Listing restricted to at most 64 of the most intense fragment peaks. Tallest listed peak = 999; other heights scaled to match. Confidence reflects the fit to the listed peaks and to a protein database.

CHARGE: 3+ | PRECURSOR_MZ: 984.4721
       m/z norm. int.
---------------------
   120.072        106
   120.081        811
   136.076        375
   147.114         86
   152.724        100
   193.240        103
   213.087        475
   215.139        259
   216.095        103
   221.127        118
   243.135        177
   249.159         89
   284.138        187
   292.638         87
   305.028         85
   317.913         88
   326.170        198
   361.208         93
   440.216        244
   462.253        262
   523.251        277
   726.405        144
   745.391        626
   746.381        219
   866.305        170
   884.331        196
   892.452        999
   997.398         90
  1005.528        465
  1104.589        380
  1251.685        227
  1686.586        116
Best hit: IEESDM(+15.99)YLYPDLNTFVIFPWTAE(+14.02)K
How sure: 0.40
Fragment annotation:
147.114	y1
361.208	y3
462.253	y4
745.391	y6
892.452	y7
1005.528	y8
1104.589	y9
1251.685	y10
243.135	b2
884.331	b7
215.139	a2
213.087	internal-PD
216.095	internal-NT
284.138	internal-PW
326.170	internal-PDL
440.216	internal-YLY
120.081	imm F
136.076	imm Y

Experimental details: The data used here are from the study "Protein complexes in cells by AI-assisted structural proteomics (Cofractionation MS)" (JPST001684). The sample material stems from Bacillus subtilis subsp. subtilis str. 168. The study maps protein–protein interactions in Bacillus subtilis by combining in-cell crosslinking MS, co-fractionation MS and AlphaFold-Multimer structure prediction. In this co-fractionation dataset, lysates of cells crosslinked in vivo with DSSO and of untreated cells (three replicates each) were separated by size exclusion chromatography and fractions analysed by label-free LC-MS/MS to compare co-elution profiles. The sample: strain: 168. Protein digestion was performed with trypsin. The data come from Q Exactive.